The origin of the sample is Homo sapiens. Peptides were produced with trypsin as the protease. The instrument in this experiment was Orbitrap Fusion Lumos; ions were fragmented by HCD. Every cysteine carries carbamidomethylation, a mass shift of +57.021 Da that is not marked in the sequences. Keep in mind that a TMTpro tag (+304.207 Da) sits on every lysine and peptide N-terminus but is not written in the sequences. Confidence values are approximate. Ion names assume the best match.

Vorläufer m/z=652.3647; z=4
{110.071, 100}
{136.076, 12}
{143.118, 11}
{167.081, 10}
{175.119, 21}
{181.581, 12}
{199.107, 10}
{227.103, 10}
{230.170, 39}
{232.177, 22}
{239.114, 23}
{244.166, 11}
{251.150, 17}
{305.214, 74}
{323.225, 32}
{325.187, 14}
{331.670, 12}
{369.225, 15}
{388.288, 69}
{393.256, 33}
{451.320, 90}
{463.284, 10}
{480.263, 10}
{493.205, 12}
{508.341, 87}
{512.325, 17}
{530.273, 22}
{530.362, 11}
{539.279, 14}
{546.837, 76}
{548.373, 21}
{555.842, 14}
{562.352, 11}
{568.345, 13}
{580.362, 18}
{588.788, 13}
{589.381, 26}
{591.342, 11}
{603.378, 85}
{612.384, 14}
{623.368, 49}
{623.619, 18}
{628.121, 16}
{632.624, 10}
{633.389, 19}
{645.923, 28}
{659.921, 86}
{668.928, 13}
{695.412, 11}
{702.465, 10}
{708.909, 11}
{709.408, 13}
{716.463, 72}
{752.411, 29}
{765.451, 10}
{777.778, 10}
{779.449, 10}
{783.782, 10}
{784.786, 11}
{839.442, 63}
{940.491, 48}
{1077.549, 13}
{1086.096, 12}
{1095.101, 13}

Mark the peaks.
451.320 [y1], 508.341 [y2], 623.368 [y3], 752.411 [y4], 839.442 [y5], 940.491 [y6], 1077.549 [y7], 539.279 [y7++], 463.284 [b2], 591.342 [b3], 512.325 [b4++], 708.909 [b7++], 765.451 [b8++], 530.273 [y7-H2O++], 546.837 [b5-H3PO4++], 603.378 [b6-H3PO4++], 659.921 [b7-H3PO4++], 716.463 [b8-H3PO4++], 239.114 [internal HT], 251.150 [internal IH], 110.071 [Imm-H], 305.214 [cleaved tag], 709.408 [b7++ isotope]

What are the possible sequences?
GTQKS(ph)IIIHTSEDGK
Confidence: 0.99
Next best: nothing close

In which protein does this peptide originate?
Cannabinoid receptor 1 (CNR1, P21554), residues 312 to 326.

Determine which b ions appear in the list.
b2, b3, b4, b7 and b8.

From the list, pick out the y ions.
y1, y2, y3, y4, y5, y6 and y7.

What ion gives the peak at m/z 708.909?
The ion at m/z 708.909 is b7++, corresponding to the first 7 residues (GTQKSII), charge 2+.